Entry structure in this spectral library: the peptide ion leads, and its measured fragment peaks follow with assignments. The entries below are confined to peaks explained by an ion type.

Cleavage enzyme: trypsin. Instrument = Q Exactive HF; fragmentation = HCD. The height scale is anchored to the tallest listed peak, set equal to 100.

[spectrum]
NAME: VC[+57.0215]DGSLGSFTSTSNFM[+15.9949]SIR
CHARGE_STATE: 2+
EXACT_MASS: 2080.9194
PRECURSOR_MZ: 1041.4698
peak_mz	RelativeIntensity (%)	annotation
175.119	51	y1
260.105	16	b2
870.407	25	y7
971.449	24	y8
994.489	17	y9-CH4SO
1032.462	21	precursor-H2O++
1058.491	49	y9
1159.535	54	y10
1242.607	17	y11-CH4SO
1306.608	46	y11
1393.626	34	y12
1450.658	100	y13
1545.715	15	y14-H2O
1563.750	26	y14
1822.809	18	y17
Confidence in the match: 99%